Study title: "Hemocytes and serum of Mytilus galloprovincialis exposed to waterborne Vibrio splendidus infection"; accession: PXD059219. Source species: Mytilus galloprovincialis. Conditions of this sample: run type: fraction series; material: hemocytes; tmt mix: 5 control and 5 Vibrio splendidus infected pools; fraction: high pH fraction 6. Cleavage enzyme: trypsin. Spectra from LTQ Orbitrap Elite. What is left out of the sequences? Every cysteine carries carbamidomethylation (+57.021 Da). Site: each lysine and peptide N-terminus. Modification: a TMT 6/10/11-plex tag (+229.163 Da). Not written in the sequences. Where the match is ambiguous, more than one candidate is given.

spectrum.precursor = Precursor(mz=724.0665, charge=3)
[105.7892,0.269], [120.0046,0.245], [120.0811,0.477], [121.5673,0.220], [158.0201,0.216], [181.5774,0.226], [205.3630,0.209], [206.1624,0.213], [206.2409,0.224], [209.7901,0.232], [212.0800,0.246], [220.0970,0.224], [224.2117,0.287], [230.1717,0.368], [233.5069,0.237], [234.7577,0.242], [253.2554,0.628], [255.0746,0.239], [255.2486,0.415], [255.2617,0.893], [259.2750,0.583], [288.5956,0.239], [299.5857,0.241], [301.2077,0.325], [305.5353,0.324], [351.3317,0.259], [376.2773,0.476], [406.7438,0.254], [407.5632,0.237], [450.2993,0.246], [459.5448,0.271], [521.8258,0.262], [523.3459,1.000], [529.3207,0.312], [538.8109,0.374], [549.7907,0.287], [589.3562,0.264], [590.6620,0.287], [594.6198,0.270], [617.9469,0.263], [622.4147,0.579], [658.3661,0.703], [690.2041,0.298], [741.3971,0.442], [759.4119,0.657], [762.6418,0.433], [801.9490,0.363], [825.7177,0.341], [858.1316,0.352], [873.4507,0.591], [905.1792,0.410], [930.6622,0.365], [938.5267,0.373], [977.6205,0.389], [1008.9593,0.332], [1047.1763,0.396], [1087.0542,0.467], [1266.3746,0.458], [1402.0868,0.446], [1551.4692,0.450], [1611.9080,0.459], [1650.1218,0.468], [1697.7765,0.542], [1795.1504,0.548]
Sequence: AIDETNASQFLEVFK
Reliability: almost certain
Other possibilities: -
PTMs: only the fixed ones
Elemental formula: C93[13C]8H158N20[15N]2O30
Explained intensity: 25%
Cleavages seen: 8 of 14
Labelled peaks: y1 = 376.2773, y2 = 523.3459, y3 = 622.4147, b1 = 301.2077, b3 = 529.3207, b4 = 658.3661, b5 = 759.4119, b6 = 873.4507, b5-H2O = 741.3971, F immonium = 120.0811, intact tag = 230.1717